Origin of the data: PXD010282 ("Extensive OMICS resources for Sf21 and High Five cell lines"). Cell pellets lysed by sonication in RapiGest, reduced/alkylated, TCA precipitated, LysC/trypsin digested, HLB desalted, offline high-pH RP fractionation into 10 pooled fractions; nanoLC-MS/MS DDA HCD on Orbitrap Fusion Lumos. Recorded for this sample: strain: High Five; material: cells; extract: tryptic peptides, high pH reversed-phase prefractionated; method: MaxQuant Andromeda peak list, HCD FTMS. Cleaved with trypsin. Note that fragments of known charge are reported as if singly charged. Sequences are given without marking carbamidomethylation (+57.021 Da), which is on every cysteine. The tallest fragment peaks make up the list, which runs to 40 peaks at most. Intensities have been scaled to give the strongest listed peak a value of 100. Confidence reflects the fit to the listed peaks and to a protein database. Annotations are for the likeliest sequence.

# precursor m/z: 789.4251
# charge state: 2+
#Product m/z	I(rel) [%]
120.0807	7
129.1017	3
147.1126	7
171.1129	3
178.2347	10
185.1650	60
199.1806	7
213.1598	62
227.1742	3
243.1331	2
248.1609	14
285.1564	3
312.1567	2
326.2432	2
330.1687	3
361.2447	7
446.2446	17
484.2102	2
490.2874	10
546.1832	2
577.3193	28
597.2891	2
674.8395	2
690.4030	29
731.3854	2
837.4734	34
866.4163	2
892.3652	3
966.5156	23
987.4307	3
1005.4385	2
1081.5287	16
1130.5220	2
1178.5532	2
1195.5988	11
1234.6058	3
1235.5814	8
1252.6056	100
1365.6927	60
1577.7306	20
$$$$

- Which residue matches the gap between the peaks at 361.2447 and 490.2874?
  Taking the difference yields 129.0427, in agreement with glutamate (E), residue mass 129.0426.

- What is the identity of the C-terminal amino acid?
  Lysine [K].

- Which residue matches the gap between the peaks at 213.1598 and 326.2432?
  The gap comes to 113.0834. The residue that fits is leucine or isoleucine (L/I), residue mass 113.0841.

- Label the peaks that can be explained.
  147.1126,y1
248.1609,y2
361.2447,y3
490.2874,y4
577.3193,y5
690.4030,y6
837.4734,y7
966.5156,y8
1252.6056,y11
1365.6927,y12
213.1598,b2
326.2432,b3
129.1017,y1-18
1178.5532,y10-17
1234.6058,y11-18
1235.5814,y11-17
674.8395,y12-17^2
185.1650,a2
171.1129,internal LG
199.1806,internal LL-28
227.1742,internal LL
243.1331,internal EL
285.1564,internal LGN
312.1567,internal LSE-18
330.1687,internal LSE
120.0807,imm F

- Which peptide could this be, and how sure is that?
  VLLGNDEFLSELTK [very high, 99%]

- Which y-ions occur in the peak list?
  y1, y2, y3, y4, y5, y6, y7, y8, y11 and y12.

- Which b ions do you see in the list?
  b2 and b3.

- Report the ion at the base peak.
  Assignment for m/z 1252.6056: y11, i.e. the last 11 residues (GNDEFLSELTK), charge 1+.

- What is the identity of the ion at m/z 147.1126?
  The identity of the m/z 147.1126 peak is y1: the last residue (K), charge 1+.